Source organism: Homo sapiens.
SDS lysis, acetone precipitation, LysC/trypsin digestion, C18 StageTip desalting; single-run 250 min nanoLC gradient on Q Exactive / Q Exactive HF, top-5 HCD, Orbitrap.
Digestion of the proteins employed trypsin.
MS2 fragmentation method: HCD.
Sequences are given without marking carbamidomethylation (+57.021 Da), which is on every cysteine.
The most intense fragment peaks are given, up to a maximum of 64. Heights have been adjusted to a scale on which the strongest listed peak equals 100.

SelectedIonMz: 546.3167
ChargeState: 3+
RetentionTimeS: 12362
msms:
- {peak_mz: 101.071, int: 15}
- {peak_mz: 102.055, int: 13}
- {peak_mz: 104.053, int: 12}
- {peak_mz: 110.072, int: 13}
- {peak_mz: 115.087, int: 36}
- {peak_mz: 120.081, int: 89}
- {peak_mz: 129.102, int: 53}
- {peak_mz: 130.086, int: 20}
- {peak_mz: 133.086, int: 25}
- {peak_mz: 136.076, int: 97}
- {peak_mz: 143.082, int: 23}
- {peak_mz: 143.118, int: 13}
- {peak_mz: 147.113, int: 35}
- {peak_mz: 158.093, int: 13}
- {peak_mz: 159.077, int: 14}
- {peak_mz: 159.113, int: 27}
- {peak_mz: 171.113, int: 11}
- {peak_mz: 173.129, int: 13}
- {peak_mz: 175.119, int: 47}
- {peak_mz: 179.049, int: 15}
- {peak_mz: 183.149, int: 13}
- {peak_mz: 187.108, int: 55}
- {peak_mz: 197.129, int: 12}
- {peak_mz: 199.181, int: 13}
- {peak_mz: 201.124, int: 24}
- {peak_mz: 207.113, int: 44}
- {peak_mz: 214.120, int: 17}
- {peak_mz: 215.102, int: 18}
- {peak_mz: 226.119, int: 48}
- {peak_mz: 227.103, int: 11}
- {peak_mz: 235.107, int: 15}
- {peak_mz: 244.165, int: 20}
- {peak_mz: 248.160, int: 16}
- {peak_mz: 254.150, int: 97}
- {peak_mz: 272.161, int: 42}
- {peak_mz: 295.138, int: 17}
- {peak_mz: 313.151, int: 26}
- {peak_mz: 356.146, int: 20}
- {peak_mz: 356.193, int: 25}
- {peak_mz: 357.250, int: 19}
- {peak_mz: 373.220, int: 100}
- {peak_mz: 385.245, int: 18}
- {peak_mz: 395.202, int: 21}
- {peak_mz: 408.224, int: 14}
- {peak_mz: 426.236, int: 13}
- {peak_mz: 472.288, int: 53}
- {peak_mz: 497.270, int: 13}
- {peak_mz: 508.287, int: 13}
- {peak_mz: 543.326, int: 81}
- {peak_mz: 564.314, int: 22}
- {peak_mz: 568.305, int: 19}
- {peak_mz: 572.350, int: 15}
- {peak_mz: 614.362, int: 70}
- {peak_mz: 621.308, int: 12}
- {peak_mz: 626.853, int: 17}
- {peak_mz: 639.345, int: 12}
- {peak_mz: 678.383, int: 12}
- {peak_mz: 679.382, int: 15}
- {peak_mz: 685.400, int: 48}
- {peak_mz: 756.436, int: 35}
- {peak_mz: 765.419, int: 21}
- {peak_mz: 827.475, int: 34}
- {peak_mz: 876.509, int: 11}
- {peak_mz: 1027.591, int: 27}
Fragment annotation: {"101.07": "imm Q", "115.09": "AA-CO internal", "143.08": "AA internal", "143.12": "AV-CO internal", "158.09": "y1-NH3", "159.08": "b2", "171.11": "AV internal", "173.13": "SL-CO internal", "175.12": "y1", "197.13": "VP internal", "201.12": "SL internal", "214.12": "AAA internal", "226.12": "PQ internal", "244.17": "a3", "254.15": "b3-H2O", "272.16": "b3", "295.14": "PQS-H2O internal", "313.15": "PQS internal", "356.19": "y3-NH3", "357.25": "a4", "373.22": "y3", "385.25": "b4", "426.24": "LPQS internal", "472.29": "y4", "497.27": "PQSLA internal", "543.33": "y5", "568.31": "PQSLAA internal", "614.36": "y6", "626.85": "y13++", "679.38": "b7-H2O", "685.40": "y7", "756.44": "y8", "827.48": "y9", "1027.59": "y11"}
Candidate: ASLLPQSLAAAAAVPTR 99%
Elemental formula: C72H125N21O22; Mass error: -1.5 ppm; Matched intensity: 59%; Bonds covered: 12 of 16; Precursor neutral mass: 1635.928 Da